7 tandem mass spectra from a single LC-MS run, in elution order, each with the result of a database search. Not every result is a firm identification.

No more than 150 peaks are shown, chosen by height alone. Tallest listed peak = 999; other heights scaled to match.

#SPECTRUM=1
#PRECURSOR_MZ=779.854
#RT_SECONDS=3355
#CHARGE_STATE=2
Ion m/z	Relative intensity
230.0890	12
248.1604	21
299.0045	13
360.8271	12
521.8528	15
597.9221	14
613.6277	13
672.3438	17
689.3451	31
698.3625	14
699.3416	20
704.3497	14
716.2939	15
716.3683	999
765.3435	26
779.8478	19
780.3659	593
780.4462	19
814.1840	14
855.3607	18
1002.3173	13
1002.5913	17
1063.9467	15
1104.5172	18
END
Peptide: TESHGTQNPETETK
Posterior probability: 0.60
Ions assigned: y(2) (248.16), y(6) (704.35), y(10) (1104.52), b(8) (855.36), parent²⁺ (779.85)

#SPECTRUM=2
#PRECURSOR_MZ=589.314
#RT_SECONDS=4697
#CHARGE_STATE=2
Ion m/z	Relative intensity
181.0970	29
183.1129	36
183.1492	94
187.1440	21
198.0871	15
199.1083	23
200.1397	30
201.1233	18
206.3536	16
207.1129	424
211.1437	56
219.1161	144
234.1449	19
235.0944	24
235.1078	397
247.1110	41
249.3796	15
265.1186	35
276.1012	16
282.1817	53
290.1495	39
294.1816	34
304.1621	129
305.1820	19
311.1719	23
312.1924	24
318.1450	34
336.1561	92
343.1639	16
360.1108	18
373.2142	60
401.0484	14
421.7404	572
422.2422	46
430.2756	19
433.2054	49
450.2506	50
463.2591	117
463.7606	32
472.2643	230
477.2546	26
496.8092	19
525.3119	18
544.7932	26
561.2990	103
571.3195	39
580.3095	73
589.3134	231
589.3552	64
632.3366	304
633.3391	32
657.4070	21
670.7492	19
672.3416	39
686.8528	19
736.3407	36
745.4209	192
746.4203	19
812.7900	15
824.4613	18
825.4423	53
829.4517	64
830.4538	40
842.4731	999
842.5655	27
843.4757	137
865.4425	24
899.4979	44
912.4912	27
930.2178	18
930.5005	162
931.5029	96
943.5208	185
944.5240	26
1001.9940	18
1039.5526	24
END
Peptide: AYTPLAKEER
Posterior probability: 0.99
Ions assigned: y(2) (304.16), y(4) (561.30), y(5) (632.34), y(7) (842.47), y(7)²⁺ (421.74), y(8) (943.52), y(8)²⁺ (472.26), b(2) (235.11), b(3) (336.16), b(4) (433.21), b(7) (745.42), b(7)²⁺ (373.21), y(7)-H2O (824.46), y(7)-NH3 (825.44), y(8)-H2O²⁺ (463.26), y(9)-H2O²⁺ (544.79), b(3)-H2O (318.15), a(2) (207.11), parent-H2O²⁺ (580.31), parent²⁺ (589.31), int. TP-H2O (181.10), int. PL-CO (183.15), int. TP (199.11), int. AK (200.14), int. PL (211.14), int. YT (265.12), int. PLA (282.18), int. TPL-H2O (294.18), int. TPL (312.19), y(7)²⁺+i (422.24), y(8)-H2O²⁺+i (463.76), y(5)+i (633.34), b(7)+i (746.42), y(7)+i (843.48), y(8)+i (944.52)

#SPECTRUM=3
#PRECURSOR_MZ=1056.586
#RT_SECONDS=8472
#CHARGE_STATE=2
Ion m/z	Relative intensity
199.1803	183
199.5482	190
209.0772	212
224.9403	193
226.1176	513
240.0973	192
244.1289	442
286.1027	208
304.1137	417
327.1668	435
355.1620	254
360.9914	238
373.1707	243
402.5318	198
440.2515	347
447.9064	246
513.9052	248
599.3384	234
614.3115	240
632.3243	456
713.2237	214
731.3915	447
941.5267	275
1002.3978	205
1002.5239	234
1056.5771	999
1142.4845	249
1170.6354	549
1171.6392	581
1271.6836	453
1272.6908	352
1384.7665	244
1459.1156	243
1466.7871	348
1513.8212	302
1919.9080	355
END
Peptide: LIDKEQLTPTQIVEQLDK picked at isotope +1
Posterior probability: 0.90
Ions assigned: y(5) (632.32), y(6) (731.39), y(10) (1170.64), y(11) (1271.68), y(12) (1384.77), b(5) (599.34), b(8) (941.53), y(2)-H2O (244.13), y(5)-H2O (614.31), a(2) (199.18), int. PTQ (327.17), int. DKE-H2O (355.16), int. DKE (373.17), int. QLTP (440.25), y(10)+i (1171.64), y(11)+i (1272.69)

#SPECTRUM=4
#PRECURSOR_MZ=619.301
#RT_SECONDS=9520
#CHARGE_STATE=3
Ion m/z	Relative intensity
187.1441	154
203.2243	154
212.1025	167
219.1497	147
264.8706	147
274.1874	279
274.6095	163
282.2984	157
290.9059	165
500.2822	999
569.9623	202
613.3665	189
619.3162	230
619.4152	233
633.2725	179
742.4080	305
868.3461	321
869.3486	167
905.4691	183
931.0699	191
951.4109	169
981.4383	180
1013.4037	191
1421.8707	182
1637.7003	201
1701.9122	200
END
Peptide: DTGMFVEGIYEIPEVR picked at isotope +1
Posterior probability: 0.90
Ions assigned: y(2) (274.19), y(4) (500.28), y(5) (613.37), y(6) (742.41), y(7) (905.47), b(6)-H2O (633.27)

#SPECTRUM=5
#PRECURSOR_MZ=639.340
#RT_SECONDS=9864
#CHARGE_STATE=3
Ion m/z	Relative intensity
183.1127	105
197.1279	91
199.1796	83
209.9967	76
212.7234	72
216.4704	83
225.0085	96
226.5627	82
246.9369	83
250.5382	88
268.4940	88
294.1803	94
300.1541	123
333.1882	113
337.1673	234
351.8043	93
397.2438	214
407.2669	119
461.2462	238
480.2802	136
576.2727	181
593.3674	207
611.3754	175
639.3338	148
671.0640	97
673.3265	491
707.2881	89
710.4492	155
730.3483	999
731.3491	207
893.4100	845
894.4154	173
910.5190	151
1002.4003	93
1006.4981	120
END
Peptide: PVLSTIVAEIYGPDQASR
Posterior probability: 0.99
Ions assigned: y(3) (333.19), y(4) (461.25), y(5) (576.27), y(6) (673.33), y(6)²⁺ (337.17), y(7) (730.35), y(8) (893.41), y(9) (1006.50), b(2) (197.13), b(4) (397.24), b(6) (611.38), b(7) (710.45), b(9) (910.52), b(5)-H2O (480.28), b(6)-H2O (593.37), int. VAE (300.15), y(7)+i (731.35), y(8)+i (894.42)

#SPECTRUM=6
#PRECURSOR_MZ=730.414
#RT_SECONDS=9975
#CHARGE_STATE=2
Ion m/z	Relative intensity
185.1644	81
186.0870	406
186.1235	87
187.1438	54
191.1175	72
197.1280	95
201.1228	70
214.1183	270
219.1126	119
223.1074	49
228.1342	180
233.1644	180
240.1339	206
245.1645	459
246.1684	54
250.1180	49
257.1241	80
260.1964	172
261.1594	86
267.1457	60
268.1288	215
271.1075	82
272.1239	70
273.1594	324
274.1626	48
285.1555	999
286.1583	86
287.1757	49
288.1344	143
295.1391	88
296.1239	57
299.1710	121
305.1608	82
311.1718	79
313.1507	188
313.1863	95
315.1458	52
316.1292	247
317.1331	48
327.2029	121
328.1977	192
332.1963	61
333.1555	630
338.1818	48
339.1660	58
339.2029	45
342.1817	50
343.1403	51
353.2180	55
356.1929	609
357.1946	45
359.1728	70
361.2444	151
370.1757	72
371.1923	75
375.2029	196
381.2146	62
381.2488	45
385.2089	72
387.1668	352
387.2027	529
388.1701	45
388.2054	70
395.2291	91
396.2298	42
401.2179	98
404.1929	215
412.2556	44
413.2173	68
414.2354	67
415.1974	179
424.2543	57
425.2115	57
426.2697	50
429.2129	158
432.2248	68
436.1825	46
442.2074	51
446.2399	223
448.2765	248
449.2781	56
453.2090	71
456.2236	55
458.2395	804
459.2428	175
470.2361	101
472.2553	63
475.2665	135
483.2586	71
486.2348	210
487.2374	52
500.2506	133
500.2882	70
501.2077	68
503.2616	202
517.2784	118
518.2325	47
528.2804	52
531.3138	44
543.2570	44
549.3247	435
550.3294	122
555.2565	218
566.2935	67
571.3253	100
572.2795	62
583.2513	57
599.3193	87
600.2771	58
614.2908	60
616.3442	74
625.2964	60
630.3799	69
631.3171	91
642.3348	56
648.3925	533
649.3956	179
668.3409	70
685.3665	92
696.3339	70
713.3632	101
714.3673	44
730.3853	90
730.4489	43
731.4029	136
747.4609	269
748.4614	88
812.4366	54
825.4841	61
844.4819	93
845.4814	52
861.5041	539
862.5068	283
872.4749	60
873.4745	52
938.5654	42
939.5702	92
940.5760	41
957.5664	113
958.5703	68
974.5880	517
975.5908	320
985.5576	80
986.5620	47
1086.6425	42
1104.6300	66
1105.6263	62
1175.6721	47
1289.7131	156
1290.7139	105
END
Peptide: no peptide assigned

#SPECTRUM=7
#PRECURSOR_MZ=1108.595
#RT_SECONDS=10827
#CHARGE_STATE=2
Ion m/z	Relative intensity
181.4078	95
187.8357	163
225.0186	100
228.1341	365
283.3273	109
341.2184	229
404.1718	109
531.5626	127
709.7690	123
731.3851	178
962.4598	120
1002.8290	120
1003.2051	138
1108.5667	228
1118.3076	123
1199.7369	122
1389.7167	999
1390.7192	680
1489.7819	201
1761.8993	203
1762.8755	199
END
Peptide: LNLISGEVPVAVYELAGSMPR picked at isotope +1
Posterior probability: 0.90
Ions assigned: y(7) (731.39), y(13) (1389.72), b(2) (228.13), b(3) (341.22), y(13)+i (1390.72)

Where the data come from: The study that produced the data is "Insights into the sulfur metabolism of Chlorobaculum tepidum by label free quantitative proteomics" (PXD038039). Taxon: Chlorobaculum tepidum TLS. Conditions of this sample: material: whole cell lysate; time: 40 hours post incubation. The protease used was trypsin. MS/MS fragmentation: HCD.